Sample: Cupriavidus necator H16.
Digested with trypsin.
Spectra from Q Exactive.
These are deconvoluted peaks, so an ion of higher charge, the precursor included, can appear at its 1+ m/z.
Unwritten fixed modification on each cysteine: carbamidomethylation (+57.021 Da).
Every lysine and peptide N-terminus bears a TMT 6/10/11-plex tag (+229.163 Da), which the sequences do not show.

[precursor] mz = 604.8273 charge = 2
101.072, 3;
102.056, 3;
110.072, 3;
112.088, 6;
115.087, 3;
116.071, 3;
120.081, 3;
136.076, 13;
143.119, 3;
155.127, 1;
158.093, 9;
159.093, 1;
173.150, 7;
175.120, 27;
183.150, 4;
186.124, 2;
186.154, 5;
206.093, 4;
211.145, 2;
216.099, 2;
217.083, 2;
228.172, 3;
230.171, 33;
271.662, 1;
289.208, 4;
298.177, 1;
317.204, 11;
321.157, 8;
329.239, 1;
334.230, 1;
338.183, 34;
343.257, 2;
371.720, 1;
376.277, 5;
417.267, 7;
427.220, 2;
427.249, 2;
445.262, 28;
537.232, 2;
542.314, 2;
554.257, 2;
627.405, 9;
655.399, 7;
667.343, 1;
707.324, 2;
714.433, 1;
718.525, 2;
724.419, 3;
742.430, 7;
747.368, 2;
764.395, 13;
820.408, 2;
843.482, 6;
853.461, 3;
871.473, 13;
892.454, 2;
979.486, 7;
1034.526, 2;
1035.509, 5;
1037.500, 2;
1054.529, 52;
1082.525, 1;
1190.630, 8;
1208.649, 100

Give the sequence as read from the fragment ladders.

Neutral mass 1207.640 Da (precursor m/z 604.8273, 2+).

y ions, from the C-terminus, starting at water plus a proton (19.018):
y1 175.120: +156.102 = R
y2 338.183: +163.063 = Y
y4 554.257: +216.074 = a gap that fits D + T, or E + S (order open)
y5 667.343: +113.086 = L/I
y6 764.395: +97.052 = P
y7 892.454: +128.059 = Q
Remainder from the last y ion to MH+: 316.19 = S with the terminal +229.16

The b series is read from the N-terminus and starts from a proton (1.007):
b1 317.204: +316.197 = S with the terminal +229.16
b2 445.262: +128.058 = Q
b3 542.314: +97.052 = P
b4 655.399: +113.085 = L/I
b5 742.430: +87.031 = S
b6 871.473: +129.043 = E
MH+ less water exceeds the last b ion by 319.16, corresponding to a gap that fits R + Y (order open)

The peptide comes out as SQPISEYR, calculated mass 1207.640 Da. The mass differences alone cannot distinguish L from I.

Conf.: 99%
Ions assigned:
101.072 → imm. Q
102.056 → imm. E
112.088 → imm. R-NH3
136.076 → imm. Y
158.093 → y1-NH3
175.120 → y1
230.171 → intact tag
289.208 → a1
298.177 → internal-PIS
317.204 → b1
321.157 → y2-NH3
338.183 → y2
417.267 → a2
427.220 → internal-PISE
427.249 → b2-H2O
445.262 → b2
537.232 → y4-NH3
542.314 → b3
554.257 → y4
627.405 → a4
655.399 → b4
667.343 → y5
714.433 → a5
724.419 → b5-H2O
742.430 → b5
747.368 → y6-NH3
764.395 → y6
843.482 → a6
853.461 → b6-H2O
871.473 → b6
892.454 → y7
1208.649 → p